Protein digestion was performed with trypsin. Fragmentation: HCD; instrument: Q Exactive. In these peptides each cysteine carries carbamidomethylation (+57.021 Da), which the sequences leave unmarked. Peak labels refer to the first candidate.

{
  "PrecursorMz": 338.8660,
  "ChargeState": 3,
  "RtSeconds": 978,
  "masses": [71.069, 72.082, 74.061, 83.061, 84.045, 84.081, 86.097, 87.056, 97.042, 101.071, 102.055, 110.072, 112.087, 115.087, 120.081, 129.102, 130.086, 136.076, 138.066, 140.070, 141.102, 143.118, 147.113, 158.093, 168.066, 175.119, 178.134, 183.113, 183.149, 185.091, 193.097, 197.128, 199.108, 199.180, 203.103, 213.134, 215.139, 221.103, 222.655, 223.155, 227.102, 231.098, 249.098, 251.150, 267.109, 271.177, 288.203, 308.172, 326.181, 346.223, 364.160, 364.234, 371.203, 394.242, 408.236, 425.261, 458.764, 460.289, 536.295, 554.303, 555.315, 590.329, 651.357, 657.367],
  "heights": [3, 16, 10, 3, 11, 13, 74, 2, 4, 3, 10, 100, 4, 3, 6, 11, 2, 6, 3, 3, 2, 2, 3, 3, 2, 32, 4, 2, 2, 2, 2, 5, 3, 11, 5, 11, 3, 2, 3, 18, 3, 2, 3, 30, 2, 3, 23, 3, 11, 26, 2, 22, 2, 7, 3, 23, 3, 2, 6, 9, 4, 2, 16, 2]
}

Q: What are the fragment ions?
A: 84.05 -> imm E-H2O; 86.10 -> imm L/I; 102.06 -> imm E; 110.07 -> imm H; 112.09 -> imm R-NH3; 158.09 -> y1-NH3; 175.12 -> y1; 199.11 -> internal-PE-CO; 213.13 -> y3^2; 223.16 -> a2; 227.10 -> internal-PE; 249.10 -> internal-EH-H2O; 251.15 -> b2; 267.11 -> internal-EH; 271.18 -> y2-NH3; 288.20 -> y2; 326.18 -> y5^2; 346.22 -> b3-H2O; 364.16 -> internal-PEH; 364.23 -> b3; 408.24 -> y3-NH3; 425.26 -> y3; 536.30 -> y4-H2O; 554.30 -> y4; 590.33 -> b5; 651.36 -> y5

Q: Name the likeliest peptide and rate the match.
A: HLLPEHIR [near certain]

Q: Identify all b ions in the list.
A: b2, b3 and b5.

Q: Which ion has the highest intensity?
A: At m/z 110.072 the ion is imm H, which denotes the immonium ion of histidine.

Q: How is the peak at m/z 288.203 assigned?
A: It is y2 at m/z 288.203: the last 2 residues (IR), charge 1+.